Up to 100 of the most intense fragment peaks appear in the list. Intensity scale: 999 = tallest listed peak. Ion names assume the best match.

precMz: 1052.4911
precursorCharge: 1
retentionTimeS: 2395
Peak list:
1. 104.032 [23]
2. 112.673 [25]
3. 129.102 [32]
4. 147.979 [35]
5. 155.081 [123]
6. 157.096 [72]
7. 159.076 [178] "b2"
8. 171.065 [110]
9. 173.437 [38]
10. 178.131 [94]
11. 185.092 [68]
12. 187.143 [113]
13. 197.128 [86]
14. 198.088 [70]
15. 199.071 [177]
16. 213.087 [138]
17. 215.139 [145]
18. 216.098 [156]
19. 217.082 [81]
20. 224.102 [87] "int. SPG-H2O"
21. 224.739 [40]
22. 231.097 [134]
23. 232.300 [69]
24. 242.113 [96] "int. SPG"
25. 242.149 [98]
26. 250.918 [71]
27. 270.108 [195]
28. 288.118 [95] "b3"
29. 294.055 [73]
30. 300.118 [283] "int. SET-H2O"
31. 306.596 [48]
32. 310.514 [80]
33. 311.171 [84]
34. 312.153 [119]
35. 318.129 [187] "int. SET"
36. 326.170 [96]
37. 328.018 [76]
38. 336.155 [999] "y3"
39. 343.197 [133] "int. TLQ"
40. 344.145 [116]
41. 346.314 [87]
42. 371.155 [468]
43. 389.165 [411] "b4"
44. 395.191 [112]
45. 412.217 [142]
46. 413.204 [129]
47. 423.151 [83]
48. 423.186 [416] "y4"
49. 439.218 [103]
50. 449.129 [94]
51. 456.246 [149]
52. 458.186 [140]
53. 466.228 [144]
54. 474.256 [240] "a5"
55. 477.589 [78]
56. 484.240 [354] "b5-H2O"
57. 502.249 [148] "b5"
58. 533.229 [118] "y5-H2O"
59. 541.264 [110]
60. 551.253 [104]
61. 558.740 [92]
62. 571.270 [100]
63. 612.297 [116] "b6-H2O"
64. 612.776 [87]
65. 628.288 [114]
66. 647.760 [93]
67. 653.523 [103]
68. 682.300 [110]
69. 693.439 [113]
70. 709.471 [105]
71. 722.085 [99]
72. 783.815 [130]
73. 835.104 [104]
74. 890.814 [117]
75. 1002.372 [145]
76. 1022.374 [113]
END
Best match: ASETLQSPGY
Confidence in the match: 99%
Chemical formula: C45H69N11O18; Precursor error: +1.5 ppm; Share of listed intensity explained: 37%; Bonds covered: 6 of 9; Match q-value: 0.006; Species: Homo sapiens; Neutral mass: 1051.484 Da

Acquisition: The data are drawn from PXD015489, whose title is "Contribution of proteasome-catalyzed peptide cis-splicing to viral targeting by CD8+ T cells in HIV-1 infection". Sample: Homo sapiens. Sample conditions: strain: C8166; material: T cell line cells; treatment: HIV-1 IIIB infection; extract: HLA class I-bound peptides (W6/32 immunoprecipitation). No protease was added before measurement. Spectra from Orbitrap Fusion Lumos.